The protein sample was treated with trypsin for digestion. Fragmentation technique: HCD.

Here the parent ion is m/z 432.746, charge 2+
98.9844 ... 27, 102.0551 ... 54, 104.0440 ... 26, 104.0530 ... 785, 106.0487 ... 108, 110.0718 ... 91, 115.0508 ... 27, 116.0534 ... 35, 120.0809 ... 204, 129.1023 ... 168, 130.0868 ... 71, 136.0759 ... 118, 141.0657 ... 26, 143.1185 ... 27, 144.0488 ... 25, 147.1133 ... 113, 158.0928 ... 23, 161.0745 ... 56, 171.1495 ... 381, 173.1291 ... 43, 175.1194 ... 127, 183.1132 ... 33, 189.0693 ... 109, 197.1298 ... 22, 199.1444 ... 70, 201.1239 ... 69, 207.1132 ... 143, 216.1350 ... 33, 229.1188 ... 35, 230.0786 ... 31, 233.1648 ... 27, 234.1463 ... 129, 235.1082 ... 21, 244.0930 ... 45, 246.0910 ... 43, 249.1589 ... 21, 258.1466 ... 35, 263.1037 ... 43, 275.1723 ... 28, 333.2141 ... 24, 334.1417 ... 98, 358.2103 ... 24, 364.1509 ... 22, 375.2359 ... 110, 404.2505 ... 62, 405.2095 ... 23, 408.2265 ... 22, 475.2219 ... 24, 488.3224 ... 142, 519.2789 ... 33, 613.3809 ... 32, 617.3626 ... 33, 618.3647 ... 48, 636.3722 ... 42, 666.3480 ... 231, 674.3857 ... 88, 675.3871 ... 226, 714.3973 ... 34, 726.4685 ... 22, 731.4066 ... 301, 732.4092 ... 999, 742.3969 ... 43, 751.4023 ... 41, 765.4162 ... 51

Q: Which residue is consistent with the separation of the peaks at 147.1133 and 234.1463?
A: Measured gap 87.0330 versus residue mass 87.0320: a match to serine (S).

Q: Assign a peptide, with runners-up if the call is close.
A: VVFDAVSK
Match confidence: firm, 99%

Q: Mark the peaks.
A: 120.0809 (imm F), 129.1023 (y1-H2O), 130.0868 (y1-NH3), 147.1133 (y1), 171.1495 (a2), 199.1444 (b2), 216.1350 (y2-H2O), 234.1463 (y2), 258.1466 (internal AVS), 333.2141 (y3), 334.1417 (internal FDA), 404.2505 (y4), 519.2789 (y5), 666.3480 (y6), 765.4162 (y7)

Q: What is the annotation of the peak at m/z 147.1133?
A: At m/z 147.1133 the ion is y1, which denotes the last residue (K), charge 1+.

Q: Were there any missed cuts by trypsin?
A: Missed sites: 0.